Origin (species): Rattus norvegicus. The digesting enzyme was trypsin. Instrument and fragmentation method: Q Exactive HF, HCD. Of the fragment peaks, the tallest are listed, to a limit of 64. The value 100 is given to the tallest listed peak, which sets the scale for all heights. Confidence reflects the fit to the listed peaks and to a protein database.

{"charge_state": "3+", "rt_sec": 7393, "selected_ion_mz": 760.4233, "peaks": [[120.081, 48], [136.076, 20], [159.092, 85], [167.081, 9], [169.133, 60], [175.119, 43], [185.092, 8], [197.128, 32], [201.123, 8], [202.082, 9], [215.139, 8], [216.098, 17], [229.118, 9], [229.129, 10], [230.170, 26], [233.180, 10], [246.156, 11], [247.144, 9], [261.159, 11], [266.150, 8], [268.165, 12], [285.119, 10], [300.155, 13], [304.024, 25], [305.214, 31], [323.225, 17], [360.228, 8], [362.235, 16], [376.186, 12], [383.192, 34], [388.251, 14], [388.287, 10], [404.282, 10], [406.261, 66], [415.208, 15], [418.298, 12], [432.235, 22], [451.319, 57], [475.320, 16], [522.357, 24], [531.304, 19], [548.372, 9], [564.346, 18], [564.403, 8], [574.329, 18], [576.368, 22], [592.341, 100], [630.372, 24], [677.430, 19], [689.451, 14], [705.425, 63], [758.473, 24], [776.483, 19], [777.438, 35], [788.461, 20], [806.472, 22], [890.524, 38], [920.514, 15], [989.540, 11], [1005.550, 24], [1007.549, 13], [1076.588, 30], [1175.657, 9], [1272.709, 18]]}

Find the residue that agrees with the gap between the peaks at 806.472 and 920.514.
A residue mass of 114.043, that of asparagine (N), matches the observed gap of 114.042.

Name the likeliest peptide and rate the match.
(tmtpro)-TWITNSPVADLFVVWAR [firm, 99%]

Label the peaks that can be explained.
Imm-F	120.081
Imm-W	159.092
int. SP-H2O	167.081
int. PV-CO	169.133
y1	175.119
int. SP	185.092
int. PV	197.128
int. DL-CO	201.123
int. NS	202.082
int. IT	215.139
int. TN	216.098
int. DL	229.118
y2-NH3	229.129
y2	246.156
int. FV	247.144
int. LF	261.159
int. PVA	268.165
int. ADL	300.155
tag ion	305.214
int. LFV	360.228
int. DLF	376.186
int. PVAD	383.192
b1	406.261
y3-NH3	415.208
y3	432.235
y4	531.304
a2	564.346
b2-H2O	574.329
b2	592.341
y5	630.372
a3	677.430
b3	705.425
y6	777.438
b4-H2O	788.461
b4	806.472
y7	890.524
b5	920.514
b6-H2O	989.540
y8	1005.550
b6	1007.549
y9	1076.588
y10	1175.657
y11	1272.709

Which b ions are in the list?
b1, b2, b3, b4, b5 and b6.

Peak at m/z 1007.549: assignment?
m/z 1007.549 is assigned as b6, that is, the first 6 residues (TWITNS), charge 1+.

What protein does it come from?
Glutaryl-CoA dehydrogenase, mitochondrial (Gcdh, A6IY64), residues 220 to 236.